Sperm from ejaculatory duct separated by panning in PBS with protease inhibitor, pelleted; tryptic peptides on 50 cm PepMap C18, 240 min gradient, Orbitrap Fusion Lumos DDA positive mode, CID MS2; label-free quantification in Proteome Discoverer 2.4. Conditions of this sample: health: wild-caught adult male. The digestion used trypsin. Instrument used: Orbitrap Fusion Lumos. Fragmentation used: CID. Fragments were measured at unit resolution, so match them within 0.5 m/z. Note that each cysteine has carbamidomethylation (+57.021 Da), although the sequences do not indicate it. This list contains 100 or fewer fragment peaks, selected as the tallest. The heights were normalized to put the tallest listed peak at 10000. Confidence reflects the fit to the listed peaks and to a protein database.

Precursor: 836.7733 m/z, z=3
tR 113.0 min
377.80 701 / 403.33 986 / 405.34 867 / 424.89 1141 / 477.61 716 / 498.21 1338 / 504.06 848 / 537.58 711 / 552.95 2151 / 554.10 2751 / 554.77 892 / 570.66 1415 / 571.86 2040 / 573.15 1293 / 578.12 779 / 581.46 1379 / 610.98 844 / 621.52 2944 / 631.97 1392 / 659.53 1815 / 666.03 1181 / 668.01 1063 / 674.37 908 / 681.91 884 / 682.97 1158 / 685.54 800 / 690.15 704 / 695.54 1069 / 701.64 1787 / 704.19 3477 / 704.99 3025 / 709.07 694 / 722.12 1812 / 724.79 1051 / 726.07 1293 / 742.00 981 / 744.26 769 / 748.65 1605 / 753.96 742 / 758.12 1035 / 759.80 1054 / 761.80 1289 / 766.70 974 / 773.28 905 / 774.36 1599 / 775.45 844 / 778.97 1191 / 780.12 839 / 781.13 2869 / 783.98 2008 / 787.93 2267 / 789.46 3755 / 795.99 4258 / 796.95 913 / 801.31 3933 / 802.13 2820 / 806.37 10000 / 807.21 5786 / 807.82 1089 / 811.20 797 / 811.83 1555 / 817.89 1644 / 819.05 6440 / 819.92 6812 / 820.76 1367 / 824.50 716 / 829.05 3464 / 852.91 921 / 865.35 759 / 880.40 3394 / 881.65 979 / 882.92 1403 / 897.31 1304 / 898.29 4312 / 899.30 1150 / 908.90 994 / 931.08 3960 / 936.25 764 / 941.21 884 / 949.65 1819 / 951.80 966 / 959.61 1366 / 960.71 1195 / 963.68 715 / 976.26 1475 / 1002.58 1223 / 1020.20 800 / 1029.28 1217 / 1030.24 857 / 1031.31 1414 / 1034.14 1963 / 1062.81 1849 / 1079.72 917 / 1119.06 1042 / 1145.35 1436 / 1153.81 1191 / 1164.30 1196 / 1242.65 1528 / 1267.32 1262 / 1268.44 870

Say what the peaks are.
690.15,y6
621.52,y11++
701.64,y12++
758.12,y13++
806.37,y14++
898.29,y16++
682.97,b12++
795.99,b14++
880.40,b8-NH3
403.33,y4 or y7++

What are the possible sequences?
EDLLNQALPICPIILDWTANAK
Estimated confidence: secure
Other candidates: none found

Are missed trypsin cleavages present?
Missed sites: 0.